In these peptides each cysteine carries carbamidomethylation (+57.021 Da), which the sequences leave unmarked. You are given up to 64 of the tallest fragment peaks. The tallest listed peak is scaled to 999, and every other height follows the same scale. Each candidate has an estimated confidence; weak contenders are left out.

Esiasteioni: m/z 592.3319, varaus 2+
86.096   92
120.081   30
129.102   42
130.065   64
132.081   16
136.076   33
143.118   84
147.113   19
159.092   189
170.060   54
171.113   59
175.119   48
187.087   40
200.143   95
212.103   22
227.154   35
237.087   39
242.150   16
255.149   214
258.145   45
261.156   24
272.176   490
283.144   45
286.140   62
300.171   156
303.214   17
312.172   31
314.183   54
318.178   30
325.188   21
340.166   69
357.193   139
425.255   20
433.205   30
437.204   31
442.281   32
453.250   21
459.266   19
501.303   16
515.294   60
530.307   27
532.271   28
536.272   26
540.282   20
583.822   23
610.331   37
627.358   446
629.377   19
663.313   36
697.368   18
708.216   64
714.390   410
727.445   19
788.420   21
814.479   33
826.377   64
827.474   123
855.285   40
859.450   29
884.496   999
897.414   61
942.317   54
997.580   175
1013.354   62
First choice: WLGLSPAK[+27.9949]QR (confidence 90%)
Mods: formylation on K8
Molecular formula: C54H86N16O14
Error: -1.4 ppm
Explained intensity: 68%
Bonds covered: 8 of 9
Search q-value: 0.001
Stretches of unproven order: K8-Q9
Assignments:
imm L/I 86.096
internal LG-CO 143.118
imm W 159.092
internal LG 171.113
y_1+ 175.119
internal GLS 258.145
a_2+ 272.176
b_2+ 300.171
y_5++ 314.183
internal PAK[+27.9949] 325.188
b_3+ 357.193
internal PAK[+27.9949]Q 453.250
y_3+ 459.266
y_4+ 530.307
parent-NH3++ 583.822
y_5-NH3+ 610.331
y_5+ 627.358
y_6-NH3+ 697.368
y_6+ 714.390
y_7+ 827.474
y_8+ 884.496
y_9+ 997.580

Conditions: Taxon: Prevotella intermedia ATCC 25611 = DSM 20706. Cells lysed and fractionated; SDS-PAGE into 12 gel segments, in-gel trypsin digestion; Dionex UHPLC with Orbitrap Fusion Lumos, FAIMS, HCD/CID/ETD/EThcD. Conditions of this sample: strain: ATCC 25611. Digest: trypsin. MS used: Orbitrap Fusion Lumos.